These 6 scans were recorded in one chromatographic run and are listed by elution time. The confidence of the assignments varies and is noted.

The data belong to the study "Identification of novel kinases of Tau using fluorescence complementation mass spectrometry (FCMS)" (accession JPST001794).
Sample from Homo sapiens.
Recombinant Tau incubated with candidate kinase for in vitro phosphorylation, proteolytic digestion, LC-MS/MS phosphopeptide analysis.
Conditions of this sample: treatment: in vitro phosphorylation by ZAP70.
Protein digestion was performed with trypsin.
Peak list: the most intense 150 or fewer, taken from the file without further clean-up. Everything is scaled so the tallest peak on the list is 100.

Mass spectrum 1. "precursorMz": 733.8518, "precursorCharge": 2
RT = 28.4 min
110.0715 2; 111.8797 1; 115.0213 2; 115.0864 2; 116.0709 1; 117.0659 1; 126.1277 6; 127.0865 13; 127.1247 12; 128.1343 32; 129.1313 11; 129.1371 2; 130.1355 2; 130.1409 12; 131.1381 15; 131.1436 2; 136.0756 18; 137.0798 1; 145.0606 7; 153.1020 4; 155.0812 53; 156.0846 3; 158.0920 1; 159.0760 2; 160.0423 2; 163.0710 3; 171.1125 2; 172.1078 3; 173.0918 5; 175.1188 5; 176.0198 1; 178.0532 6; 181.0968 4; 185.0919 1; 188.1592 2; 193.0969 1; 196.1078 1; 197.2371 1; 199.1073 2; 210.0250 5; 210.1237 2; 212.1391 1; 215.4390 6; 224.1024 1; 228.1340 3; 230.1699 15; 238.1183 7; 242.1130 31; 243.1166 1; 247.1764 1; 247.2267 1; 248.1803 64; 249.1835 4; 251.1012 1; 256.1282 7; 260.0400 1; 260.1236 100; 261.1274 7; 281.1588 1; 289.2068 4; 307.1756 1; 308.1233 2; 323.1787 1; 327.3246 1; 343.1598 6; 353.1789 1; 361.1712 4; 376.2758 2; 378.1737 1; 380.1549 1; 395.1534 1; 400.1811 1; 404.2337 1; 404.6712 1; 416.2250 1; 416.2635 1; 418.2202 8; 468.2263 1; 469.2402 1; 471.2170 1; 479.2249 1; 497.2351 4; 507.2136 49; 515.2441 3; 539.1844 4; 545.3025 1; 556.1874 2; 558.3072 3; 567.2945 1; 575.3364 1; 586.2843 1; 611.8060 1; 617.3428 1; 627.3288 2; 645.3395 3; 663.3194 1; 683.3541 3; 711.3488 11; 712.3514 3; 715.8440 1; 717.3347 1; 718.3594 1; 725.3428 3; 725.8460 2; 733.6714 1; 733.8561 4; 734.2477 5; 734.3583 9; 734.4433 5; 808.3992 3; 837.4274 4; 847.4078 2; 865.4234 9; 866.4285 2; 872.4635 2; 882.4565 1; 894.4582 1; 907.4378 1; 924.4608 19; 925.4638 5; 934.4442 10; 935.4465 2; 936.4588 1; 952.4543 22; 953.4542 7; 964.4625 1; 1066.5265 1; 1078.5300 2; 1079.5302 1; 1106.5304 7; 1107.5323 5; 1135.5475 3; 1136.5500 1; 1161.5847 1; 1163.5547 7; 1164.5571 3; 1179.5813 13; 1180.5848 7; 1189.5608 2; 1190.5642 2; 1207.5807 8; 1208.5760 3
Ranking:
1. [+229.1629]-SGYSSPGSPGTPGS (confidence 99%)
Calculated monoisotopic mass: 1465.6888 Da
From protein: Microtubule-associated protein tau (MAPT, P10636)
Organism: Homo sapiens
Specificity: one end was not made by the enzyme
Stretches of unproven order: S1-S5, P9-G10, G13-S14
Ions assigned:
126.13 reporter ion
127.09 internal PG-CO
127.12 reporter ion
128.13 reporter ion
129.13 reporter ion
129.14 reporter ion
130.14 reporter ion
130.14 reporter ion
131.14 reporter ion
131.14 reporter ion
136.08 imm. Y
137.08 imm. Y 13C
145.06 y2-H2O
155.08 internal PG
156.08 internal PG 13C
159.08 internal GT
163.07 y2
171.11 internal TP-CO
181.10 internal TP-H2O
185.09 internal SP
199.11 internal TP
230.17 intact tag
238.12 internal PGT-H2O
242.11 y3-H2O
243.12 y3-H2O 13C
251.10 internal YS
256.13 internal PGT
260.12 y3
261.13 y3 13C
289.21 a1
308.12 internal GYS
343.16 y4-H2O
353.18 internal PGTP
361.17 y4
395.15 internal GYSS
400.18 y5-H2O
497.24 y6-H2O
515.24 y6
683.35 a5
711.35 b5
712.35 b5 13C
725.34 precursor-NH3 2+
725.85 precursor-NH3 2+ 13C
808.40 b6
837.43 a7
847.41 b7-H2O
865.42 b7
866.43 b7 13C
924.46 a8
925.46 a8 13C
934.44 b8-H2O
935.45 b8-H2O 13C
952.45 b8
953.45 b8 13C
1078.53 a10
1079.53 a10 13C
1106.53 b10
1107.53 b10 13C
1179.58 a11
1180.58 a11 13C
1189.56 b11-H2O
1190.56 b11-H2O 13C
1207.58 b11
1208.58 b11 13C

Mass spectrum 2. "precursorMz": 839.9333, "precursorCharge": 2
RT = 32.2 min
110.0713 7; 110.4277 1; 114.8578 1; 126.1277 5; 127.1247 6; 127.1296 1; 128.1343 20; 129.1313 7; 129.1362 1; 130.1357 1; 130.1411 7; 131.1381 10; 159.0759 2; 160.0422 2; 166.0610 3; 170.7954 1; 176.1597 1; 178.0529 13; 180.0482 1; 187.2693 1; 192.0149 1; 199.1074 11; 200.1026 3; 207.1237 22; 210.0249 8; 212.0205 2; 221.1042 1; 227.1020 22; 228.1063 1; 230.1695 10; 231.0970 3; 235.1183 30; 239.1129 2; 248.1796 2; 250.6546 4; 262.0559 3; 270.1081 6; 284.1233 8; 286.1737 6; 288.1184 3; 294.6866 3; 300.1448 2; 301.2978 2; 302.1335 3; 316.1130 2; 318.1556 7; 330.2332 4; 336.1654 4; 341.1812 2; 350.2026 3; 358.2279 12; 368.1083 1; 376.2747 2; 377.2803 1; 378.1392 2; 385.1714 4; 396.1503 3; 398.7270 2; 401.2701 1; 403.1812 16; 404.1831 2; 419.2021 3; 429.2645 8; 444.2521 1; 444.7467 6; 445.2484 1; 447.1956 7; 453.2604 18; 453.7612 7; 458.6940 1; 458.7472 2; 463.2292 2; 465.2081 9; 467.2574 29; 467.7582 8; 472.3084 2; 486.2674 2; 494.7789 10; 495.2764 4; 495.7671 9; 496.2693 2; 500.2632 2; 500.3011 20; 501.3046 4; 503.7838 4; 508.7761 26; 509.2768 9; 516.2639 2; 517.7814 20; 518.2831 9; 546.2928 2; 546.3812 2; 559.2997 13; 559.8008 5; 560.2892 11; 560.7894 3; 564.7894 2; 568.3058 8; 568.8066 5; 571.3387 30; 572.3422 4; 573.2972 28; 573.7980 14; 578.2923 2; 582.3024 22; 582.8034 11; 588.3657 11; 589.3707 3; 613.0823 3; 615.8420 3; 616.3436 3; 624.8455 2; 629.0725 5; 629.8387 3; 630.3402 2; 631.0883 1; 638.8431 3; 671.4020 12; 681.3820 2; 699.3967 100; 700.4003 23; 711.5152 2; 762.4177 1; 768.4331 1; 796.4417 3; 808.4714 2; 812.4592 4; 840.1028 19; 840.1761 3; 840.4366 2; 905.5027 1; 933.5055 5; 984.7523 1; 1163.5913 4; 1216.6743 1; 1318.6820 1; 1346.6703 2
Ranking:
1. [+229.1629]-QAAAQPHTEIPEGT (confidence 99%)
Calculated monoisotopic mass: 1677.8525 Da
From protein: Microtubule-associated protein tau (MAPT, P10636)
Organism: Homo sapiens
Specificity: one end was not made by the enzyme
Stretches of unproven order: P11-T14
Ions assigned:
110.07 imm. H
126.13 reporter ion
127.12 reporter ion
127.13 reporter ion
128.13 reporter ion
129.13 reporter ion
129.14 reporter ion
130.14 reporter ion
130.14 reporter ion
131.14 reporter ion
159.08 y2-H2O
199.11 internal PE-CO
200.10 internal AQ
207.12 internal PH-CO
221.10 internal HT-H2O
227.10 internal PE
228.11 internal PE 13C
230.17 intact tag
231.10 internal TE
235.12 internal PH
239.11 internal HT
284.12 internal PEG
288.12 y3-H2O
318.16 internal PHT-H2O
330.23 a1
336.17 internal PHT
358.23 b1
385.17 y4-H2O
401.27 a2
403.18 y4
404.18 y4 13C
429.26 b2
458.75 b7-NH3 2+
465.21 internal PHTE
467.26 b7 2+
467.76 b7 2+ 13C
472.31 a3
500.30 b3
501.30 b3 13C
508.78 b8-H2O 2+
509.28 b8-H2O 2+ 13C
516.26 y5
517.78 b8 2+
518.28 b8 2+ 13C
571.34 b4
572.34 b4 13C
573.30 b9-H2O 2+
573.80 b9-H2O 2+ 13C
578.29 internal PHTEI
582.30 b9 2+
582.80 b9 2+ 13C
629.84 b10-H2O 2+
630.34 b10-H2O 2+ 13C
638.84 b10 2+
671.40 a5
681.38 b5-H2O
699.40 b5
700.40 b5 13C
796.44 b6
933.51 b7
1163.59 b9

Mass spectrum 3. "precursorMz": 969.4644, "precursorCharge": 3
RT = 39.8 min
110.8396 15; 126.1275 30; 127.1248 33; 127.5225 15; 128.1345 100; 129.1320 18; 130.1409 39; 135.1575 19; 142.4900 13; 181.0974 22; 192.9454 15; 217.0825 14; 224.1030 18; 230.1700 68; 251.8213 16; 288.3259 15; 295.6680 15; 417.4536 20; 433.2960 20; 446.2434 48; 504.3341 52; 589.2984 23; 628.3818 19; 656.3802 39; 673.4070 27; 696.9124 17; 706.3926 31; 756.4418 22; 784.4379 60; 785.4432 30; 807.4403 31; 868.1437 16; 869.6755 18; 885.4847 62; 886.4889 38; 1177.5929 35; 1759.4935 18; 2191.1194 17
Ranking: not identified

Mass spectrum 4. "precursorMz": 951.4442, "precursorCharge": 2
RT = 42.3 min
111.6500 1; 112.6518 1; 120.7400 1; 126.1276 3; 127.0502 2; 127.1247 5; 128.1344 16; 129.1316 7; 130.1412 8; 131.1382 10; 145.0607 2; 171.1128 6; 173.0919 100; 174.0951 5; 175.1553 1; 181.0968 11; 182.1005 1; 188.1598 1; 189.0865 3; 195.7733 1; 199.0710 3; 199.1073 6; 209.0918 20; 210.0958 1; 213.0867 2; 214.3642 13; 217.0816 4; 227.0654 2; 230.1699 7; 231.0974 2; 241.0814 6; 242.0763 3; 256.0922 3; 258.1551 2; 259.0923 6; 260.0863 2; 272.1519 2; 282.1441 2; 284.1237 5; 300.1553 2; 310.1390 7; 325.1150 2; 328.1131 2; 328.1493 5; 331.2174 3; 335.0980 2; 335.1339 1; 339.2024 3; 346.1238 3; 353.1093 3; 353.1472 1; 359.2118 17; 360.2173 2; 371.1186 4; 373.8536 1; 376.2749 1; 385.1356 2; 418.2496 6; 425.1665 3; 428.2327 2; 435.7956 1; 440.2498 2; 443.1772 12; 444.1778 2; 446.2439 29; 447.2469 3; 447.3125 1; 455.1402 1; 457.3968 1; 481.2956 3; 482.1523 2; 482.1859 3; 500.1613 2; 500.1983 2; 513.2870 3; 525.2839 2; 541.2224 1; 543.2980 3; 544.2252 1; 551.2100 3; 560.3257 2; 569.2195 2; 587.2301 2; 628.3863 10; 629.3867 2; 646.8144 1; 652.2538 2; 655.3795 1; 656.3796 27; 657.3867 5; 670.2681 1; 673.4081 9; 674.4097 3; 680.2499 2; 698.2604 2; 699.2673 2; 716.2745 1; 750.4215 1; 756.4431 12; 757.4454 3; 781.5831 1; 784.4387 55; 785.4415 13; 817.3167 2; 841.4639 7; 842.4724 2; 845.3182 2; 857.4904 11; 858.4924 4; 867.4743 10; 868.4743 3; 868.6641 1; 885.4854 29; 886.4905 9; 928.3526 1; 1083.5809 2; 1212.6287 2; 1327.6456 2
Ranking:
1. [+229.1629]-ESPLQTPTEDGSEEPG (confidence 99%)
Calculated monoisotopic mass: 1900.8741 Da
From protein: Microtubule-associated protein tau (MAPT, P10636)
Organism: Homo sapiens
Specificity: one end was not made by the enzyme
Stretches of unproven order: P7-T8, G11-E14, P15-G16
Ions assigned:
126.13 reporter ion
127.05 internal GS-H2O
127.12 reporter ion
128.13 reporter ion
129.13 reporter ion
130.14 reporter ion
131.14 reporter ion
145.06 internal GS
171.11 internal TP-CO
173.09 y2
174.10 y2 13C
181.10 internal TP-H2O
182.10 internal TP-H2O 13C
189.09 internal SE-CO
199.07 internal SE-H2O
199.11 internal TP
213.09 internal TE-H2O
217.08 internal SE
230.17 intact tag
231.10 internal TE
241.08 internal EE-H2O
242.08 internal DGS-H2O
259.09 internal EE
260.09 internal DGS
282.14 internal TPT-H2O
284.12 y3-H2O
300.16 internal TPT
310.14 internal PTE-H2O
328.11 internal TED-H2O
328.15 internal PTE
331.22 a1
339.20 internal PLQ
346.12 internal TED
359.21 b1
360.22 b1 13C
418.25 a2
428.23 b2-H2O
440.25 internal PLQT
443.18 internal PTED
444.18 internal PTED 13C
446.24 b2
447.25 b2 13C
500.20 y5-H2O
525.28 b3-H2O
543.30 b3
587.23 internal PTEDGS
628.39 a4
629.39 a4 13C
656.38 b4
657.39 b4 13C
756.44 a5
757.45 a5 13C
784.44 b5
785.44 b5 13C
857.49 a6
858.49 a6 13C
867.47 b6-H2O
868.47 b6-H2O 13C
885.49 b6
886.49 b6 13C
1083.58 b8
1212.63 b9
1327.65 b10

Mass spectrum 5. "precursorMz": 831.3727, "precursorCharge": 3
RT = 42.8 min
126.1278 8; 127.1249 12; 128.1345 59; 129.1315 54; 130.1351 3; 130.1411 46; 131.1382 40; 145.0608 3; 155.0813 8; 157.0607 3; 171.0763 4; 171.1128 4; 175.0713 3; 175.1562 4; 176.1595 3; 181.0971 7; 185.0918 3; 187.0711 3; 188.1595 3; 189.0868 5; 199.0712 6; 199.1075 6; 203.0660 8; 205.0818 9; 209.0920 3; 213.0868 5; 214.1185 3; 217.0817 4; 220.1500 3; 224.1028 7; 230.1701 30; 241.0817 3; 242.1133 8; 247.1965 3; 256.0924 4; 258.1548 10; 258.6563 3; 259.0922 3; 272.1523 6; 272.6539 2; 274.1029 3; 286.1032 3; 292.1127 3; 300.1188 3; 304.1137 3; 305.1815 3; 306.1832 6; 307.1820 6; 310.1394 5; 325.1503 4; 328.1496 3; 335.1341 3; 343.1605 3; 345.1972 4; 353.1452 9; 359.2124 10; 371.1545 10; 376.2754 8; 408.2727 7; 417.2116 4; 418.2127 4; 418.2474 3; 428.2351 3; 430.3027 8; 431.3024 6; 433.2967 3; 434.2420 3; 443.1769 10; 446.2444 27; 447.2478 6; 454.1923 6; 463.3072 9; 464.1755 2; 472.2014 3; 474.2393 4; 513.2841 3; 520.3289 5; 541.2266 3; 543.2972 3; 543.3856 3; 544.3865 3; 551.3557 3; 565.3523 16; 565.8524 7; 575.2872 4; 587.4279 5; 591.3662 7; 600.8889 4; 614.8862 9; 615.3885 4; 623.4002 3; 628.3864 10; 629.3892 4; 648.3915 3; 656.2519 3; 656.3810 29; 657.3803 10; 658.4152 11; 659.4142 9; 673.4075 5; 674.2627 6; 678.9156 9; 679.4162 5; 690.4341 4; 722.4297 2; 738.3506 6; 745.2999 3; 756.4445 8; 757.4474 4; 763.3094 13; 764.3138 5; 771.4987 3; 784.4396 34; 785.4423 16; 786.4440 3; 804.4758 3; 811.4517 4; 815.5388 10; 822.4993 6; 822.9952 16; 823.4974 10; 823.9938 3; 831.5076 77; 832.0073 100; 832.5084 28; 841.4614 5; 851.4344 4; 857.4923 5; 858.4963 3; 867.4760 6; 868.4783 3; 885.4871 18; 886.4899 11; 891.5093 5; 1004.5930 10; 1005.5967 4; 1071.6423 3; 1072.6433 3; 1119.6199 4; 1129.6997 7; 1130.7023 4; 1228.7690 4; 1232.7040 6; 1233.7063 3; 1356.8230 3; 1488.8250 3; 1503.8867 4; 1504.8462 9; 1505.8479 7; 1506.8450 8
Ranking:
1. [+229.1629]-ESPLQTPTEDGSEEPGSETSDA (confidence 90%)
Calculated monoisotopic mass: 2491.0925 Da
From protein: Microtubule-associated protein tau (MAPT, P10636)
Organism: Homo sapiens
Specificity: one end was not made by the enzyme
Stretches of unproven order: P7-E14, P15-T19, D21-A22
Ions assigned:
126.13 reporter ion
127.12 reporter ion
128.13 reporter ion
129.13 reporter ion
130.14 reporter ion
130.14 reporter ion
131.14 reporter ion
187.07 y2-H2O
205.08 y2
224.10 internal PGS-H2O
230.17 intact tag
242.11 internal PGS
274.10 y3-H2O
286.10 internal TSD-H2O
292.11 y3
304.11 internal TSD
310.14 internal PTE-H2O
328.15 internal PTE
359.21 b1
371.15 internal EPGS
418.25 a2
428.24 b2-H2O
443.18 internal PTED
446.24 b2
447.25 b2 13C
472.20 internal PGSET
543.30 b3
628.39 a4
629.39 a4 13C
656.38 b4
657.38 b4 13C
745.30 y8-H2O
756.44 a5
757.45 a5 13C
763.31 y8
764.31 y8 13C
784.44 b5
785.44 b5 13C
786.44 b5 13C2
857.49 a6
858.50 a6 13C
867.48 b6-H2O
868.48 b6-H2O 13C
885.49 b6
886.49 b6 13C

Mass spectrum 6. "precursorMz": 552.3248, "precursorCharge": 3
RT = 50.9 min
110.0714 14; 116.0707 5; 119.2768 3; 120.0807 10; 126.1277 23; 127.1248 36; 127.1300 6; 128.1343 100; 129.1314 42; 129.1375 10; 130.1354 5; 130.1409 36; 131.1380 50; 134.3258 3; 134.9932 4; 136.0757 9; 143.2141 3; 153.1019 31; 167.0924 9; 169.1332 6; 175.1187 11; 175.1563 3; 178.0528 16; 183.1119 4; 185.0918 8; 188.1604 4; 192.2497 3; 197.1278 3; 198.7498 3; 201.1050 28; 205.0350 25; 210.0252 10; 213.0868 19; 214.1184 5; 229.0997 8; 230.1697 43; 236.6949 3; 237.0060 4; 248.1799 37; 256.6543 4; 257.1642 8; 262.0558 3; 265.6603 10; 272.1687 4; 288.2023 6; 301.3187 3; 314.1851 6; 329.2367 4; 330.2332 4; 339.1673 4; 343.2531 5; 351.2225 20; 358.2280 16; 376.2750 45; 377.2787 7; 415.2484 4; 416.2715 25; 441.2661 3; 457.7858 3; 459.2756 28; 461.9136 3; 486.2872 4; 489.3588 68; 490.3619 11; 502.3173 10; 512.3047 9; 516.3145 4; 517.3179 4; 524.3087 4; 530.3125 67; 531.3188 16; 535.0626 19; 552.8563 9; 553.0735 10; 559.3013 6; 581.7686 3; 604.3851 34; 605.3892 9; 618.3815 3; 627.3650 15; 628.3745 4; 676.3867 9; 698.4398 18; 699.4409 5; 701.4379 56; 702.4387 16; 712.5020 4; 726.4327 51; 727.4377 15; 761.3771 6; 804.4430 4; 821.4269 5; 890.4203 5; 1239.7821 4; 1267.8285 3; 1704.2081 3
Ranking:
1. [+229.1629]-QTAPVPMPDLK[+229.1629] (confidence 99%)
Calculated monoisotopic mass: 1653.9530 Da
From protein: Microtubule-associated protein tau (MAPT, P10636)
Organism: Homo sapiens
Specificity: one end was not made by the enzyme
Stretches of unproven order: P6-M7
Ions assigned:
126.13 reporter ion
127.12 reporter ion
127.13 reporter ion
128.13 reporter ion
129.13 reporter ion
129.14 reporter ion
130.14 reporter ion
130.14 reporter ion
131.14 reporter ion
169.13 internal PV-CO
185.09 internal PD-CO
197.13 internal PV
201.11 internal PM-CO
213.09 internal PD
229.10 internal PM
230.17 intact tag
330.23 a1
351.22 y4 2+
358.23 b1
376.28 y1
377.28 y1 13C
441.27 b2-H2O
459.28 b2
489.36 y2
490.36 y2 13C
502.32 a3
512.30 b3-H2O
530.31 b3
531.32 b3 13C
604.39 y3
605.39 y3 13C
627.37 b4
698.44 a5
699.44 a5 13C
701.44 y4
702.44 y4 13C
726.43 b5
727.44 b5 13C